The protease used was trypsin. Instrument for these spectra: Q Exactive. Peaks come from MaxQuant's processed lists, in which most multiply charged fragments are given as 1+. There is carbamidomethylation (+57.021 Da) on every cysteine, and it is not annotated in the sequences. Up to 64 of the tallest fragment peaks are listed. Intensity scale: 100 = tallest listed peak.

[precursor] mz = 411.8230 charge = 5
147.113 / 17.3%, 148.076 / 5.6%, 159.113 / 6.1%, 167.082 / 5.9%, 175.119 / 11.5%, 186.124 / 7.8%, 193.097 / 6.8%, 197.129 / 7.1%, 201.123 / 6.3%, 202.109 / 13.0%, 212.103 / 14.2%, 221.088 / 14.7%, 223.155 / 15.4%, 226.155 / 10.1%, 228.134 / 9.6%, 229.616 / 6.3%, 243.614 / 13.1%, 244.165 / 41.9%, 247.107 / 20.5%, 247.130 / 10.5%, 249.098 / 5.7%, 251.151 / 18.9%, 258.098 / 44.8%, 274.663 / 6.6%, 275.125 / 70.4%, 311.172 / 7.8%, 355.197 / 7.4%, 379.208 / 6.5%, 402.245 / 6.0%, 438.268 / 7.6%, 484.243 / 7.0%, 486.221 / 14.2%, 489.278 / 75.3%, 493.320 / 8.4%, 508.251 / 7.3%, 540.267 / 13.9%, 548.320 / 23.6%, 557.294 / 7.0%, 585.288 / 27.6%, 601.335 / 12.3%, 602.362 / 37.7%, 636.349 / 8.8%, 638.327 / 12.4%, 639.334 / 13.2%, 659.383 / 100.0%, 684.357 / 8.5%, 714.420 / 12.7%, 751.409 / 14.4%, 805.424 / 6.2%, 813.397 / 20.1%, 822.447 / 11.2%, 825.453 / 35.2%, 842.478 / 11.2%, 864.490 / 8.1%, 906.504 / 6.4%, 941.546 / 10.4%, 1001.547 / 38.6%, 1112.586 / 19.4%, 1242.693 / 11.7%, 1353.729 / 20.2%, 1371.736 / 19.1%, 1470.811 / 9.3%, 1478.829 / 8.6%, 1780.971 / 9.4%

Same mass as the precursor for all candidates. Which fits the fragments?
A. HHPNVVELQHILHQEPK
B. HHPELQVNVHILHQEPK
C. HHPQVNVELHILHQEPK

A

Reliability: 99%
Marked peaks:
b2 275.125
y2 244.165
y8 1001.547
b5 585.288
y11-H2O 1353.729
b7 813.397
y9-NH3 1112.586
y11 1371.736
y1 147.113
y6 751.409
b4 486.221
b4(2+) 243.614
y5 638.327
y10 1242.693
a2 247.130
y2-H2O 226.155
y15 1780.971
y12 1470.811
b6 684.357
y7 864.490
int. PNV 311.172
y3-H2O 355.197
int. ELQH 508.251
y4-NH3 484.243
a5 557.294
int. LQH 379.208